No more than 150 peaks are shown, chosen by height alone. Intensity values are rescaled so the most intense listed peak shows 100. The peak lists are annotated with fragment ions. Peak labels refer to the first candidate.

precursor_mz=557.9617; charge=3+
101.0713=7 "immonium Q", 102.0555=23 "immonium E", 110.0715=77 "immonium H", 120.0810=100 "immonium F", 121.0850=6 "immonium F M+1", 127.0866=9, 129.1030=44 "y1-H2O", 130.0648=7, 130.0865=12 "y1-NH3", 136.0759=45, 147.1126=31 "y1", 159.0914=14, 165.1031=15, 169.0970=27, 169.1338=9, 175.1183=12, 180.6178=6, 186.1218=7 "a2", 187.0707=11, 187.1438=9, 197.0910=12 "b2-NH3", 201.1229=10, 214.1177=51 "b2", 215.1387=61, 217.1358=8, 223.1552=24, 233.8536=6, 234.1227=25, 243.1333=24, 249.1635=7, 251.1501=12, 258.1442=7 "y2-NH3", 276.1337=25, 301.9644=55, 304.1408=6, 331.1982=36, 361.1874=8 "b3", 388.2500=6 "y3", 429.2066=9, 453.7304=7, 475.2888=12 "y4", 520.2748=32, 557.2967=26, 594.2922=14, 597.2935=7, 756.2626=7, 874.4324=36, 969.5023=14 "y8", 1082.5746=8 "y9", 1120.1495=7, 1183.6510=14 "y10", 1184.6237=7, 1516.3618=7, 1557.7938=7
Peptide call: VNFQTIDELHSLQK
Confidence: 0.99
Matched intensity: 41% | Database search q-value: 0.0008

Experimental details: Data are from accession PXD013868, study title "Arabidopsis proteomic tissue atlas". Taxonomy: Arabidopsis thaliana. Sample conditions: strain: Columbia-0; genotype: wild type. Enzymatic digestion was performed using trypsin. Fragment spectra were generated by HCD and measured on Q Exactive HF.